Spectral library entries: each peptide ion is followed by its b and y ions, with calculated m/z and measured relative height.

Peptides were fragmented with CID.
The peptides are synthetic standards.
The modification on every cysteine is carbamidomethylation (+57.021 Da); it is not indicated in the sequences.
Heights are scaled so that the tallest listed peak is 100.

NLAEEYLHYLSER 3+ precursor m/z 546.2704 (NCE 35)
<peaks>
175.119  1 y1
228.134  6 b2
252.642  1 y4++
299.171  2 b3
304.162  1 y2
334.174  1 y5++
391.194  1 y3
402.704  1 y6++
428.214  1 b4
459.246  1 y7++
485.735  1 b8++
504.278  1 y4
540.777  3 y8++
557.257  1 b5
567.267  1 b9++
605.299  2 y9++
623.809  1 b10++
667.325  1 b11++
667.341  1 y5
669.820  19 y10++
705.338  100 y11++
720.320  1 b6
761.880  1 y12++
804.400  1 y6
833.404  1 b7
917.484  1 y7
970.463  1 b8
1080.547  1 y8
1133.526  1 b9
1209.590  1 y9
1246.610  1 b10
</peaks>

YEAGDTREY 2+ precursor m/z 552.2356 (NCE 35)
<peaks>
182.081  1 y1
284.640  1 y4++
293.113  50 b2
311.124  1 y2
342.153  1 y5++
364.150  10 b3
370.664  1 y6++
397.177  1 b7++
406.183  2 y7++
421.172  1 b4
461.699  5 b8++
467.225  2 y3
470.704  1 y8++
536.199  8 b5
568.273  14 y4
637.246  1 b6
683.299  5 y5
740.321  23 y6
793.348  5 b7
811.358  100 y7
922.390  4 b8
940.401  3 y8
</peaks>

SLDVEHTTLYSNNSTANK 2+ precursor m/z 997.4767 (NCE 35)
<peaks>
316.150  8 b3
332.193  5 y3
415.219  5 b4
433.241  11 y4
520.273  14 y5
544.261  4 b5
556.273  2 y10++
580.285  1 b10++
634.315  12 y6
657.320  1 y12++
681.320  38 b6
725.850  36 y13++
748.358  21 y7
781.360  12 b14++
782.368  47 b7
790.371  14 y14++
831.884  7 b15++
835.390  100 y8
839.905  30 y15++
867.402  4 b16++
883.416  28 b8
897.419  38 y16++
924.424  10 b17++
953.961  11 y17++
996.500  1 b9
998.454  1 y9
1111.538  54 y10
1159.563  78 b10
1212.585  96 y11
1246.595  17 b11
1313.633  89 y12
1360.638  9 b12
1450.692  53 y13
1474.681  13 b13
1561.713  15 b14
1579.735  14 y14
1662.761  7 b15
1678.803  1 y15
1733.798  11 b16
1847.841  5 b17
</peaks>

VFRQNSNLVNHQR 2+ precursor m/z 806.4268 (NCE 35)
<peaks>
247.144  3 b2
303.178  17 y2
403.245  67 b3
440.236  54 y3
484.257  6 y8++
529.791  3 b9++
531.304  5 b4
554.279  86 y4
645.347  41 b5
653.348  64 y5
655.342  34 b11++
683.358  16 y11++
732.379  21 b6
766.432  77 y6
846.422  33 b7
880.475  32 y7
959.506  52 b8
967.507  45 y8
1058.574  100 b9
1081.550  60 y9
1172.617  96 b10
1209.608  84 y10
1309.676  30 b11
1365.709  7 y11
1437.735  58 b12
</peaks>

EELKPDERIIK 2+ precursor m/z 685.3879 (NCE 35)
<peaks>
259.092  9 b2
260.197  3 y2
299.166  1 b5++
372.177  5 b3
373.281  2 y3
387.229  1 y6++
421.201  1 b7++
435.756  3 y7++
499.803  13 y8++
529.382  9 y4
555.793  3 b9++
556.345  22 y9++
597.324  1 b5
612.335  17 b10++
620.867  7 y10++
658.425  48 y5
712.351  19 b6
773.452  2 y6
841.394  3 b7
870.504  100 y7
997.495  2 b8
998.599  6 y8
1110.579  1 b9
1111.683  2 y9
1223.663  6 b10
1240.726  2 y10
</peaks>

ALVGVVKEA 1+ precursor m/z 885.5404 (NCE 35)
<peaks>
284.197  2 b3
341.218  10 b4
347.193  11 y3
440.287  40 b5
446.261  14 y4
539.355  36 b6
545.329  2 y5
602.351  12 y6
667.450  9 b7
701.419  10 y7
796.493  100 b8
814.503  3 y8
</peaks>

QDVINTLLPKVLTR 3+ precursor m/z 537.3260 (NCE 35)
<peaks>
175.119  1 y1
195.129  1 y3++
244.093  4 b2
276.167  1 y2
308.711  1 y5++
343.161  4 b3
357.237  18 y6++
389.251  1 y3
413.779  19 y7++
456.245  6 b4
470.321  5 y8++
488.319  3 y4
520.845  30 y9++
570.288  2 b5
577.866  100 y10++
611.364  1 b11++
616.414  1 y5
634.408  59 y11++
667.906  1 b12++
671.336  1 b6
683.943  30 y12++
713.467  11 y6
718.430  1 b13++
741.456  6 y13++
784.420  1 b7
826.551  2 y7
897.504  1 b8
939.635  1 y8
</peaks>

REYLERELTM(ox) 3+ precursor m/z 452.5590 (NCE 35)
<peaks>
166.053  20 y1
225.111  1 b3++
267.101  21 y2
281.653  1 b4++
286.151  1 b2
333.168  1 y5++
346.174  1 b5++
380.185  1 y3
397.689  1 y6++
424.225  6 b6++
449.214  1 b3
488.746  6 b7++
509.228  1 y4
545.288  60 b8++
562.298  3 b4
595.812  100 b9++
600.284  1 y9++
665.329  2 y5
691.341  1 b5
794.371  2 y6
907.455  1 y7
</peaks>

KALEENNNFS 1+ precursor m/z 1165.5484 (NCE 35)
<peaks>
442.266  4 b4
481.204  1 y4
571.309  10 b5
595.247  1 y5
685.352  7 b6
724.290  3 y6
799.394  14 b7
853.332  3 y7
913.437  29 b8
966.416  6 y8
1037.453  6 y9
1060.506  100 b9
</peaks>

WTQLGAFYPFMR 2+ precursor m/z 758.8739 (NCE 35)
<peaks>
288.134  2 b2
306.159  1 y2
416.193  11 b3
430.710  1 y6++
453.228  3 y3
466.228  1 y7++
494.739  1 y8++
529.277  22 b4
550.281  80 y4
551.281  16 y9++
586.298  8 b5
615.310  18 y10++
657.336  19 b6
665.834  5 y11++
713.344  59 y5
804.404  18 b7
860.412  63 y6
931.449  30 y7
967.467  30 b8
988.471  100 y8
1064.520  1 b9
1101.555  32 y9
1211.588  1 b10
1229.614  12 y10
1330.661  2 y11
1342.629  4 b11
</peaks>

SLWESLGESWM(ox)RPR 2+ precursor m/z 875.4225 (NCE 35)
<peaks>
272.172  25 y2
387.203  13 b3
428.273  15 y3
489.235  3 y7++
516.245  16 b4
574.287  7 y9++
575.308  6 y4
603.277  13 b5
617.803  92 y10++
682.325  10 y11++
716.361  15 b6
761.388  10 y5
773.383  15 b7
775.364  19 y12++
788.367  10 b13++
848.420  100 y6
902.425  19 b8
977.462  4 y7
989.457  8 b9
1034.484  14 y8
1147.568  7 y9
1175.537  4 b10
1234.600  4 y10
1322.572  3 b11
1363.642  3 y11
1478.673  34 b12
1549.722  1 y12
1575.726  6 b13
1662.806  1 y13
</peaks>